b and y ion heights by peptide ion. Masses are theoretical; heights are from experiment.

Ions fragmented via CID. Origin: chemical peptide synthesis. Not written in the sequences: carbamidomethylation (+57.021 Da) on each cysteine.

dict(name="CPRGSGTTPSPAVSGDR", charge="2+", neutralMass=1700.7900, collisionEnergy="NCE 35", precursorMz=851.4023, moz=np.array([258.091,290.146,347.167,414.192,434.199,471.213,501.227,533.268,544.273,549.753,558.245,572.783,585.272,604.305,615.267,616.299,634.806,644.810,678.322,701.358,716.314,722.861,764.346,771.387,788.390,817.362,885.442,914.415,986.490,1001.447,1087.538,1098.500,1144.559,1169.537,1231.591,1268.605,1288.613,1355.637,1412.659,1527.686]), rel=np.array([1,2,6,18,17,2,1,8,5,3,5,1,3,3,5,1,3,1,2,34,10,100,5,13,19,30,78,1,25,29,10,3,17,11,11,25,54,8,4,100]), assignment=["b2","y2","y3","b3","y4","b4","b10²⁺","y5","y11²⁺","b11²⁺","b5","y12²⁺","b12²⁺","y6","b6","y13²⁺","b13²⁺","y14²⁺","b14²⁺","y7","b7","y15²⁺","b16²⁺","y16²⁺","y8","b8","y9","b9","y10","b10","y11","b11","y12","b12","y13","b13","y14","b14","b15","b16"])

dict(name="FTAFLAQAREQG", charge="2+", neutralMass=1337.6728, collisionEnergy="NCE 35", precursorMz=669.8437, moz=np.array([204.098,249.123,320.160,333.140,380.191,467.229,489.242,503.777,510.267,545.786,560.279,568.298,580.313,596.309,632.328,651.350,688.337,759.374,779.409,850.446,872.458,1006.547,1019.527,1090.564,1135.589,1191.612,1263.648]), rel=np.array([1,3,4,4,1,8,37,3,3,9,41,5,22,3,100,35,39,67,22,22,28,31,13,9,17,1,1]), assignment=["y2","b2","b3","y3","y7²⁺","b4","y4","b9²⁺","y9²⁺","y10²⁺","y5","b10²⁺","b5","y11²⁺","b11²⁺","b6","y6","y7","b7","b8","y8","b9","y9","y10","b10","y11","b11"])

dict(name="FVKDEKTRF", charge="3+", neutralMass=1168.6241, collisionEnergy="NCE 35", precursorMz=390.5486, moz=np.array([166.086,212.121,247.144,276.169,310.158,340.690,374.205,375.239,398.203,423.235,462.251,490.266,502.780,511.785,551.330,619.309,680.373,747.404,795.400,848.451]), rel=np.array([2,1,3,4,1,100,2,5,1,8,28,80,2,13,1,1,1,1,1,1]), assignment=["y1","y3²⁺","b2","y4²⁺","b5²⁺","y5²⁺","b6²⁺","b3","y6²⁺","y3","y7²⁺","b4","b8²⁺","y8²⁺","y4","b5","y5","b6","y6","b7"])

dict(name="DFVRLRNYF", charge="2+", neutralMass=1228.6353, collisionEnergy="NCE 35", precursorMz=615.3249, moz=np.array([263.103,300.150,316.182,329.150,362.171,394.232,443.193,451.254,484.277,532.785,557.811,599.294,631.356,712.378,787.457,868.479,901.500,967.547,1064.564,1114.616]), rel=np.array([15,1,2,21,4,5,3,8,13,82,100,5,1,5,1,1,39,2,4,1]), assignment=["b2","y4²⁺","b5²⁺","y2","b3","b6²⁺","y3","b7²⁺","y7²⁺","b8²⁺","y8²⁺","y4","b5","y5","b6","y6","b7","y7","b8","y8"])

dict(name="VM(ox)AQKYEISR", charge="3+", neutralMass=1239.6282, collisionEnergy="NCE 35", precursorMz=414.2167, moz=np.array([131.579,175.119,188.121,247.111,252.642,262.151,287.655,318.148,334.174,369.186,375.235,398.222,433.707,446.207,462.251,490.250,497.769,504.278,533.766,571.287,574.302,667.341,737.365,795.436,866.408,923.495,979.492]), rel=np.array([1,1,1,13,1,6,1,2,7,3,20,8,7,3,4,1,100,13,1,56,3,8,1,3,1,1,1]), assignment=["y2²⁺","y1","y3²⁺","b2","y4²⁺","y2","b5²⁺","b3","y5²⁺","b6²⁺","y3","y6²⁺","b7²⁺","b4","y7²⁺","b8²⁺","y8²⁺","y4","b9²⁺","y9²⁺","b5","y5","b6","y6","b7","y7","b8"])

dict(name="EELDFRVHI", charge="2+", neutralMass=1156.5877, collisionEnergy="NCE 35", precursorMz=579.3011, moz=np.array([259.092,269.161,336.203,368.229,372.177,393.716,445.224,450.259,487.203,513.754,514.780,524.330,634.272,671.399,786.426,790.373,889.441,899.510,1026.500,1028.552]), rel=np.array([7,9,9,4,1,7,1,32,9,100,41,8,1,31,22,4,14,20,6,1]), assignment=["b2","y2","y5²⁺","y3","b3","y6²⁺","b7²⁺","y7²⁺","b4","b8²⁺","y8²⁺","y4","b5","y5","y6","b6","b7","y7","b8","y8"])

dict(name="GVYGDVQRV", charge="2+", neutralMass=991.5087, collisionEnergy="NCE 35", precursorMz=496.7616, moz=np.array([157.097,251.161,274.187,320.160,337.185,377.182,402.246,418.717,438.222,468.251,492.209,501.314,591.277,616.341,673.363,719.336,836.426,875.437]), rel=np.array([3,21,8,7,1,3,11,100,52,19,1,1,10,6,21,8,15,7]), assignment=["b2","y4²⁺","y2","b3","y6²⁺","b4","y3","y7²⁺","b8²⁺","y8²⁺","b5","y4","b6","y5","y6","b7","y7","b8"])

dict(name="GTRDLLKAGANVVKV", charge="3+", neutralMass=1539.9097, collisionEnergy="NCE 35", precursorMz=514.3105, moz=np.array([158.092,159.076,173.128,246.181,272.148,315.178,315.203,345.250,379.232,392.737,428.256,430.204,443.279,444.318,456.767,492.285,499.821,543.289,549.307,556.364,558.361,598.841,613.877,629.398,648.375,656.373,686.420,712.423,757.457,784.468,855.505,885.552,912.526,983.563,998.636,1097.606,1111.720,1196.675,1295.743]), rel=np.array([1,1,1,17,2,4,4,5,3,5,35,15,16,4,15,14,8,8,17,16,4,43,3,5,100,76,21,55,28,20,7,3,2,2,1,1,1,1,1]), assignment=["b3²⁺","b2","y3²⁺","y2","b5²⁺","b3","y6²⁺","y3","y8²⁺","b7²⁺","b8²⁺","b4","y9²⁺","y4","b9²⁺","b10²⁺","y10²⁺","b5","b11²⁺","y11²⁺","y5","b12²⁺","y12²⁺","y6","b13²⁺","b6","y7","b14²⁺","y8","b7","b8","y9","b9","b10","y10","b11","y11","b12","b13"])

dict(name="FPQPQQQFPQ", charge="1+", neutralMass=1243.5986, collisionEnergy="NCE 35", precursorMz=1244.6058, moz=np.array([373.187,391.198,470.240,519.256,598.298,647.315,726.357,775.373,854.416,872.426,1000.485,1001.484,1097.537,1098.537]), rel=np.array([1,1,1,1,4,2,10,1,24,41,5,100,5,8]), assignment=["b3","y3","b4","y4","b5","y5","b6","y6","b7","y7","y8","b8","y9","b9"])

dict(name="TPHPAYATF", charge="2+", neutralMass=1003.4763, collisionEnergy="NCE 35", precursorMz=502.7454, moz=np.array([166.086,199.108,217.113,267.134,334.164,336.167,338.171,369.682,420.206,433.219,452.222,504.257,572.271,667.320,669.324,738.357,806.383,839.405]), rel=np.array([58,6,2,42,2,8,18,5,94,3,4,1,1,24,7,50,4,100]), assignment=["y1","b2","b4²⁺","y2","b6²⁺","b3","y3","b7²⁺","b8²⁺","b4","y8²⁺","b5","y5","b6","y6","b7","y7","b8"])

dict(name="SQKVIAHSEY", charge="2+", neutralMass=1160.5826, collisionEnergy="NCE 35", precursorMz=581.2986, moz=np.array([182.081,216.098,311.124,314.195,344.193,382.724,398.156,409.706,426.240,443.261,473.753,490.762,535.215,556.345,606.252,627.382,719.336,764.441,818.404,851.473,946.499,980.516,1074.558]), rel=np.array([5,28,3,1,13,13,12,4,16,44,39,100,38,50,52,20,57,54,57,21,42,6,1]), assignment=["y1","b2","y2","b6²⁺","b3","b7²⁺","y3","y7²⁺","b8²⁺","b4","y8²⁺","b9²⁺","y4","b5","y5","b6","y6","b7","y7","b8","y8","b9","y9"])

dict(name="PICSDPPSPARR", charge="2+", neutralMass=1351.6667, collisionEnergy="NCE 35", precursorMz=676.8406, moz=np.array([211.144,331.220,342.201,371.175,390.727,402.257,448.241,458.207,491.757,499.310,573.234,586.342,628.314,670.286,683.395,767.339,780.448,854.371,895.474,951.424,982.506,1142.537,1178.562,1255.621]), rel=np.array([1,1,1,3,22,1,1,1,1,1,84,1,1,1,1,1,100,1,1,1,1,1,1,1]), assignment=["b2","y2","y6²⁺","b3","y7²⁺","y3","y8²⁺","b4","y9²⁺","y4","b5","y5","y11²⁺","b6","y6","b7","y7","b8","y8","b9","y9","y10","b11","y11"])